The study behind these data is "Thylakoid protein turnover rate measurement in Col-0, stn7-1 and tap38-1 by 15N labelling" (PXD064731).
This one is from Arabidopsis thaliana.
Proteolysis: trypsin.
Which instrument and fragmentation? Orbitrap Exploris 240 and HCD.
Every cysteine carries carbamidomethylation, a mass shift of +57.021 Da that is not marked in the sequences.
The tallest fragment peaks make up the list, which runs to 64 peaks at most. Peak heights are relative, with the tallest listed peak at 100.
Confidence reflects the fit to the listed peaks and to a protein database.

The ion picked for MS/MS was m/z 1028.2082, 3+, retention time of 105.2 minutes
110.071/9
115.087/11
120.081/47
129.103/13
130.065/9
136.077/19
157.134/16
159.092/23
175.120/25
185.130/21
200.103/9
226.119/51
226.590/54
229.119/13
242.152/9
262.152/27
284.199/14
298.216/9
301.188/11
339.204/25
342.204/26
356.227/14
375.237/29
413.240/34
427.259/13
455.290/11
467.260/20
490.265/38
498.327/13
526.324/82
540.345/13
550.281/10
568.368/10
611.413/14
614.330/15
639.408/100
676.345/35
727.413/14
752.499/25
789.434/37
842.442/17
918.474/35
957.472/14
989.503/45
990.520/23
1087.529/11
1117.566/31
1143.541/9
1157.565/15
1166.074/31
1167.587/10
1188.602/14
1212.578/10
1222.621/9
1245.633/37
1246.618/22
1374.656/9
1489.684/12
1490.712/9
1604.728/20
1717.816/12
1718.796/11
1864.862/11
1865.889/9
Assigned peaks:
175.12  y1 +R
262.15  y2 +S
375.24  y3 +L
490.27  y4 +D
676.35  y5 +W
789.43  y6 +L
918.47  y7 +E
989.50  y8 +A
1117.57  y9 +Q
1188.60  y10 +A
1245.63  y11 +G
1374.66  y12 +E
1489.68  y13 +D
1604.73  y14 +D
1717.82  y15 +L
1864.86  y16 +F
1166.07  y20 2+
1222.62  y21 2+ +I
185.13  b2 +AI
284.20  b3 +V
413.24  b4 +E
526.32  b5 +L
639.41  b6 +L
752.50  b7 +I
550.28  y9-H2O 2+
1157.57  y20-NH3 2+
157.13  a2
611.41  a6
200.10  internal-AQ
226.12  internal-PQ
229.12  internal-VE
242.15  internal-QL
339.20  internal-IPQ
342.20  internal-IVE
455.29  internal-IVEL
467.26  internal-PQLQ
614.33  internal-PQLQF
727.41  internal-PQLQFL
120.08  imm(F)
159.09  imm(W)
Best hit: AIVELLIPQLQFLDDEGAQAELWDLSR
ID confidence: 99%
Elemental formula: C140H220N34O44; Calculated monoisotopic mass: 3081.6023 Da; Matched intensity: 75%; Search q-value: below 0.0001; Observed mass: 3081.603 Da; Stretches of unproven order: A1-I2, P8-Q11